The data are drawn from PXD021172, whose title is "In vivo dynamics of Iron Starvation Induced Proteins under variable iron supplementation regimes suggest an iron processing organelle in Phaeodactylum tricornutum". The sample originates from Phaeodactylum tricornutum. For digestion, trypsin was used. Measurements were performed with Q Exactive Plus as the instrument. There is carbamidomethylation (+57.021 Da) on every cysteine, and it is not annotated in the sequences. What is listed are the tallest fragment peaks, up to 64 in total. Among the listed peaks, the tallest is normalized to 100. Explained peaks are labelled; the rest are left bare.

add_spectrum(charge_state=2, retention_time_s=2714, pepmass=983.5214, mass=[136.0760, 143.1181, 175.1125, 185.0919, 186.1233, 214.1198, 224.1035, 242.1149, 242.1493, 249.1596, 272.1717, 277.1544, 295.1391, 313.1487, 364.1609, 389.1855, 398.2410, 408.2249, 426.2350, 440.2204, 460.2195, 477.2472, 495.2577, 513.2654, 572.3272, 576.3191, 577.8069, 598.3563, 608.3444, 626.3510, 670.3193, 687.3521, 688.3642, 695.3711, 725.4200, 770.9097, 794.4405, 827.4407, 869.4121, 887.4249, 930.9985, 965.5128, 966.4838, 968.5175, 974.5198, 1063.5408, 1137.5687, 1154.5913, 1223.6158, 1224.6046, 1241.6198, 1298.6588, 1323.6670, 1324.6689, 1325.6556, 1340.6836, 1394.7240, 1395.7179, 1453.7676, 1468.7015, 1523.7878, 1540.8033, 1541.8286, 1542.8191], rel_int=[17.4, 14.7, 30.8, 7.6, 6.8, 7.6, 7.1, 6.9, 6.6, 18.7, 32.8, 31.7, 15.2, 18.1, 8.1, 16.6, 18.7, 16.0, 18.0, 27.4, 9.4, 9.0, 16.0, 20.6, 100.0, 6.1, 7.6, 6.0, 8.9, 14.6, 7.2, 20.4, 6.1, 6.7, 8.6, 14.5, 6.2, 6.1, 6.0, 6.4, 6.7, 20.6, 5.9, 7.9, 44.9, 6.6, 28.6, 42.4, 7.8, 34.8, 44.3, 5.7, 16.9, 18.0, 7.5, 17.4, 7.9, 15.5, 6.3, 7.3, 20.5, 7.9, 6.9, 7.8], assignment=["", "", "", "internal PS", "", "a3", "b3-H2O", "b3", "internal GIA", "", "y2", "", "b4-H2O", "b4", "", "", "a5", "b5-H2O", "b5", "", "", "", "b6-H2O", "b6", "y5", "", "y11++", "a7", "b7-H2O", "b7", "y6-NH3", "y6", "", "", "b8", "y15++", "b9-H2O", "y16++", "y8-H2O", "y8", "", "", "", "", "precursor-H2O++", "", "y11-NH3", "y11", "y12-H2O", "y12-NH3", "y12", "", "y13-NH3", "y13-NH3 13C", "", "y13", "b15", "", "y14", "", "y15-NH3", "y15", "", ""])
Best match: GPSALSLVSPGIAEDSGRPR
Conf.: near certain
Mods: none
Formula: C83H140N26O29
Precursor mass error: +0.1 ppm
Explained intensity: 69%
Backbone bonds with an ion: 11 of 19
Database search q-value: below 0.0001
Protein match: AAA+ ATPase domain-containing protein (PTTT1_LOCUS54, A0A8J9WY71)
Location: 44-63
Organism: Phaeodactylum tricornutum